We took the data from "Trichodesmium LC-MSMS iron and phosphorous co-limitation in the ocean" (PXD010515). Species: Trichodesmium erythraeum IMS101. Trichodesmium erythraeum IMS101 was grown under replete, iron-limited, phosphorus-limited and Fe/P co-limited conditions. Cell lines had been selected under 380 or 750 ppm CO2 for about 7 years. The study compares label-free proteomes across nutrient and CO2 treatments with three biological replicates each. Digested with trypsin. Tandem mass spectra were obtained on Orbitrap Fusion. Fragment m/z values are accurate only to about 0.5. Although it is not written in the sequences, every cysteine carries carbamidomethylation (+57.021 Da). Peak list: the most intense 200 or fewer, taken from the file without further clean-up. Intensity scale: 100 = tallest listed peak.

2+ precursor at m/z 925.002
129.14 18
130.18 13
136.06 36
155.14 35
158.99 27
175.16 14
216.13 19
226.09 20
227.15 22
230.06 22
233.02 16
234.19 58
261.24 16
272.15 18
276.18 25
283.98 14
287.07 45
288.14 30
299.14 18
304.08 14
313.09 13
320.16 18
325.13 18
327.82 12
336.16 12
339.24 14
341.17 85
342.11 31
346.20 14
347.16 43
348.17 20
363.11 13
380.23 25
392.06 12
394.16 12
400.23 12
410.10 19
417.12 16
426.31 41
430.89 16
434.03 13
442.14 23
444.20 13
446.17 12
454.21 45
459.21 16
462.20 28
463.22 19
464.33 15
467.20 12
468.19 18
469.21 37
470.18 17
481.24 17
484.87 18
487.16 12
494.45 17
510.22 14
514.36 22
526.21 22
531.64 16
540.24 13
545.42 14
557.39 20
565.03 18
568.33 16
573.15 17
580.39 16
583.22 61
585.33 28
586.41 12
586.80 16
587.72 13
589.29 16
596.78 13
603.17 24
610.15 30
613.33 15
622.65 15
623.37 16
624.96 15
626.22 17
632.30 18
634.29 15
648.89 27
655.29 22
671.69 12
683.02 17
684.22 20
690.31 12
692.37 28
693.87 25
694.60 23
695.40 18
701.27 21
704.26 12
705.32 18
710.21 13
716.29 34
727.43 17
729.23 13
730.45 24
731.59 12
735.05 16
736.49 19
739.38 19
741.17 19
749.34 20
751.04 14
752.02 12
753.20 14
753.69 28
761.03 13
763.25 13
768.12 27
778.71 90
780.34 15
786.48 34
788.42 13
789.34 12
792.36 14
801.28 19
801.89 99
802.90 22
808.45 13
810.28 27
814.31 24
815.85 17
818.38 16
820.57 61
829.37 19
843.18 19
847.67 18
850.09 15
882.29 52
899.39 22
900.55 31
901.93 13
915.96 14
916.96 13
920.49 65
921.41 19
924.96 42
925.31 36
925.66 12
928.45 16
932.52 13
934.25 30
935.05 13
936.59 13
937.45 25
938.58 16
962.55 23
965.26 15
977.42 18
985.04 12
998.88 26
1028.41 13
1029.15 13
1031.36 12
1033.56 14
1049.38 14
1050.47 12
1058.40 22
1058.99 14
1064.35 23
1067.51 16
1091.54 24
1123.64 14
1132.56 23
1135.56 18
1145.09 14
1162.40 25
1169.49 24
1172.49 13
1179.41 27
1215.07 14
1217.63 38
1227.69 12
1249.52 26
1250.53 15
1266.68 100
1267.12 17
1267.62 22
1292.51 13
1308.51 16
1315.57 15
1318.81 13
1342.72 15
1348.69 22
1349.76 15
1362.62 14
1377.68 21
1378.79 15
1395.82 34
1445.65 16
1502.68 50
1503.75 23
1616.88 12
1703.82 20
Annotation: 129.14 [y1-18], 155.14 [b2], 158.99 [immonium W], 234.19 [y2], 313.09 [a3], 341.17 [b3], 347.16 [y3], 426.31 [a4], 454.21 [b4], 462.20 [y4], 583.22 [b5], 632.30 [y6], 900.55 [y9], 915.96 [parent-18^2], 932.52 [b8-17], 1217.63 [b11], 1266.68 [y12], 1395.82 [y13], 1502.68 [b14], 1503.75 [b14 isotope]
Possible peptides:
1) GPWLEPLRGPNGLDLSK, secure, 99%
Modifications: none | Elemental formula: C84H133N23O24 | Share of listed intensity explained: 18% | Backbone bonds with an ion: 9 of 16 | Source protein: Photosystem II CP43 reaction center protein (psbC, Q118V6) | Taxon: Trichodesmium erythraeum | Observed mass: 1847.989 Da